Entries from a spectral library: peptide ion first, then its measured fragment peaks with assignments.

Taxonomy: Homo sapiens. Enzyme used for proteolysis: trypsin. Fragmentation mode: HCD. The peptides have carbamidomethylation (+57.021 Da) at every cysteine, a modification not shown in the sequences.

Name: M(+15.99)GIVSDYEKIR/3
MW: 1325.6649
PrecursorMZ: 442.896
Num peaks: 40
102.06 17 immonium E
110.07 24
120.08 58
129.10 70
130.09 10
136.08 100 immonium Y
143.12 22 int GI-CO
147.11 10
158.09 11 y1-NH3
171.11 12 int GI
175.12 67 y1
183.15 12
200.14 11 y3-NH3^2
205.06 11 b2
222.12 10
226.15 34
230.08 10
240.13 20
254.15 23 b3-CH4SO
271.18 11 y2-NH3
288.20 41 y2
318.15 12 b3
354.71 26 y5^2
368.19 10
412.22 10 y6^2
416.30 48 y3
455.73 30 y7^2
465.25 15
505.27 14 y8^2
515.33 16
545.34 43 y4
555.28 14 b6-CH4SO
630.36 23
631.36 23
667.42 16
708.40 36 y5
772.47 13
823.43 20 y6
910.46 39 y7
1019.52 18
ID confidence: firm, 99%

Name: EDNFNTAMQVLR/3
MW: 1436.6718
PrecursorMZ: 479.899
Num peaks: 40
120.08 13 immonium F
129.10 6
175.12 26 y1
199.07 5
216.10 6 int NT
227.07 6 b2-H2O
249.16 8
260.11 9 int MQ
271.18 6 y2-NH3
288.20 17 y2
320.62 5
323.69 5 y5^2
334.62 6
341.11 16 b3-H2O
343.13 7
343.63 5
352.14 5
359.12 7 b3
387.27 37 y3
435.96 5
454.97 8
460.18 7
465.96 7
488.18 7 b4-H2O
497.32 6 y4-H2O
498.31 16 y4-NH3
506.19 5 b4
515.33 71 y4
620.24 5 b5
629.34 6 y5-NH3
646.37 100 y5
668.23 5
685.26 10
686.25 10
703.27 15 b6-H2O
704.26 10
717.41 19 y6
721.28 6 b6
775.29 7 b7-NH3
818.46 5 y7
ID confidence: firm, 99%

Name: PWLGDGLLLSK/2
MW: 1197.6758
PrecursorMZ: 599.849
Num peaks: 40
120.08 41
125.07 54
129.10 38 y1-H2O
130.09 21 y1-NH3
132.08 6
136.08 18
147.11 43 y1
159.09 24 immonium W
173.13 15
185.17 14
199.18 11
206.10 12
217.13 24
234.15 20 y2
244.17 6
245.13 20
246.18 13
251.12 41
256.14 80 a2
284.14 100 b2
284.20 13 int GLL
328.17 7
347.23 18 y3
358.21 11
397.22 12 b3
456.24 13
460.32 9 y4
461.74 43
524.31 7
541.33 6
565.26 17
584.38 11
630.42 14 y6
678.35 22
802.47 43 y8
825.42 19
852.46 6 b8
915.55 64 y9
922.46 23
1101.63 13 y10
ID confidence: firm, 99%